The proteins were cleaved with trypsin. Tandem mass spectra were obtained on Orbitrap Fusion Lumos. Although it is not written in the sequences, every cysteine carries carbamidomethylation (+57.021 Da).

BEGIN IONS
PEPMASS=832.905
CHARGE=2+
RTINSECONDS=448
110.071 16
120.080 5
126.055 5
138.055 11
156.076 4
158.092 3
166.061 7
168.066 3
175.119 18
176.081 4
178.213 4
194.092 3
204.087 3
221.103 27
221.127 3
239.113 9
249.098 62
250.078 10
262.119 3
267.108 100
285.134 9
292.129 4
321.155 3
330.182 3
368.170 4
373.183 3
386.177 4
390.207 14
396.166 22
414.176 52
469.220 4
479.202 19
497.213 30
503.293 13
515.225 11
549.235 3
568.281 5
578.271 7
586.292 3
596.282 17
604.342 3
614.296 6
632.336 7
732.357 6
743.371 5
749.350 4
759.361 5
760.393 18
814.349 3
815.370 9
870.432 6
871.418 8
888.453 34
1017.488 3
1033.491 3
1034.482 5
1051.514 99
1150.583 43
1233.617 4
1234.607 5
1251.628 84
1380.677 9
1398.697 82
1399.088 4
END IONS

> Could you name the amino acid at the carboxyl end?
R, arginine.

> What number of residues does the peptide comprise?
13 residues.

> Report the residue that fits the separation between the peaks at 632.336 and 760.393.
It works out to 128.057, which fits glutamine (Q) (residue mass 128.059).

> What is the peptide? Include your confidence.
#1 EHFTVYQQEISQR | 99%

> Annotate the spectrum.
y1 = 175.12 | y3 = 390.21 | y4 = 503.29 | y5 = 632.34 | y6 = 760.39 | y7 = 888.45 | y8 = 1051.51 | y9 = 1150.58 | y10 = 1251.63 | y11 = 1398.70 | b2 = 267.11 | b3 = 414.18 | b4 = 515.23 | b5 = 614.30 | y1-NH3 = 158.09 | y3-NH3 = 373.18 | y6-NH3 = 743.37 | y7-NH3 = 871.42 | y8-NH3 = 1034.48 | y10-H2O = 1233.62 | y10-NH3 = 1234.61 | y11-H2O = 1380.68 | b2-H2O = 249.10 | b3-H2O = 396.17 | b4-H2O = 497.21 | b5-H2O = 596.28 | a2 = 239.11 | a3 = 386.18 | HF internal = 285.13 | YQ internal = 292.13 | Imm-H = 110.07 | Imm-F = 120.08

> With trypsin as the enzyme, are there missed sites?
Missed cleavages: none.

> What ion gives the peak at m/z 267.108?
Ion b2 is the peak at m/z 267.108: the first 2 residues (EH), charge 1+.

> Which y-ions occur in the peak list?
y1, y3, y4, y5, y6, y7, y8, y9, y10 and y11.